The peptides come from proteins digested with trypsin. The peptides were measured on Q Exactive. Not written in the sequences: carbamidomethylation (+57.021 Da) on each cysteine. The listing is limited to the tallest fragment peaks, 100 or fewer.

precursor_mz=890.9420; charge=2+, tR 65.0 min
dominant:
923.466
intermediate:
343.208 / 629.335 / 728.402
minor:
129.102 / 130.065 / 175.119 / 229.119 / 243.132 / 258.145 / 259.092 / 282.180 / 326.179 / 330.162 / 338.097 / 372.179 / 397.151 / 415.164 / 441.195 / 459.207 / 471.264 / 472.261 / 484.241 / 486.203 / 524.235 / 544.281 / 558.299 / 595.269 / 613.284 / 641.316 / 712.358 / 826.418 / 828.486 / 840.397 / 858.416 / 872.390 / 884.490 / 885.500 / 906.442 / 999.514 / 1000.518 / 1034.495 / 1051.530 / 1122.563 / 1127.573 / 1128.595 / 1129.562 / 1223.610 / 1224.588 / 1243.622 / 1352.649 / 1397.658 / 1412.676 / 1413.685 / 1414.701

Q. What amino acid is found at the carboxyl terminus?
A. The residue is arginine (R).

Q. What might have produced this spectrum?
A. VSLEETAQPPNAPQGSR
Reliability: 99%
Competing matches: nothing close

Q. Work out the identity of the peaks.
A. 175.119 -> y1; 243.132 -> LE internal; 259.092 -> EE internal; 282.180 -> b3-H2O; 372.179 -> LEE internal; 459.207 -> SLEE internal; 544.281 -> y5; 641.316 -> b6-H2O; 712.358 -> b7-H2O; 826.418 -> y8; 858.416 -> b8; 906.442 -> y9-NH3; 923.466 -> y9; 1051.530 -> y10; 1122.563 -> y11; 1223.610 -> y12; 1352.649 -> y13

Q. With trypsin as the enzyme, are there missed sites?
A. Missed sites: 0.